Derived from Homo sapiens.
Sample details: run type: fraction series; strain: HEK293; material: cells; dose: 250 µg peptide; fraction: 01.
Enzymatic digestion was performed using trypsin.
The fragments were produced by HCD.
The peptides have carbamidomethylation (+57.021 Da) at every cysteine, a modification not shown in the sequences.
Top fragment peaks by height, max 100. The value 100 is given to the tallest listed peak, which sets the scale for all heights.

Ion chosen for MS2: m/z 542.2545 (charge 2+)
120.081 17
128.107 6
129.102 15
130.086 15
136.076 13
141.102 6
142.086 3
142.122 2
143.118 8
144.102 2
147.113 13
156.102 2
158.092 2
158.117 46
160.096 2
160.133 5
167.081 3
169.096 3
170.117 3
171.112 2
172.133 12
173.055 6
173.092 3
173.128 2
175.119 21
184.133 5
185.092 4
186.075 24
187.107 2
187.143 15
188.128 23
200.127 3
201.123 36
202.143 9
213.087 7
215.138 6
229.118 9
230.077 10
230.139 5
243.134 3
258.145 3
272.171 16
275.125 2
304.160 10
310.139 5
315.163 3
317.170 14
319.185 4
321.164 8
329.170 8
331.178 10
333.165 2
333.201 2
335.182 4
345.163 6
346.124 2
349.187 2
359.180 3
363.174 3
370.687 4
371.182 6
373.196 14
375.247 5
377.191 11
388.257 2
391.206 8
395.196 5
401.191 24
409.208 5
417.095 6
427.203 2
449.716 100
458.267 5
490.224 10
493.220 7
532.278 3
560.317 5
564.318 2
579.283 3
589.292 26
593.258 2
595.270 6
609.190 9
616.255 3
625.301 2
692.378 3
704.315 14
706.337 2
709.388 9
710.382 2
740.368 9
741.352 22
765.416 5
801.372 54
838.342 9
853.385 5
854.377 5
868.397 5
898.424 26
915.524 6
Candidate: [+43.0058]-AAPPDVGEER
Chance of being right: 0.99
Alternatives: none close
Elemental formula: C44H70N14O18 | Theoretical neutral mass: 1082.4993 Da | Precursor mass error: -4.4 ppm | Neutral mass: 1082.494 Da | Residues the ladder does not order: A1-A2, G7-E8
Peaks accounted for: 158.092 -> a2 | 175.119 -> y1 | 304.160 -> y2 | 310.139 -> int. PPD | 401.191 -> y7²⁺ | 409.208 -> int. PPDV | 449.716 -> y8²⁺ | 490.224 -> y4 | 589.292 -> y5 | 595.270 -> int. PPDVGE | 704.315 -> y6 | 801.372 -> y7 | 898.424 -> y8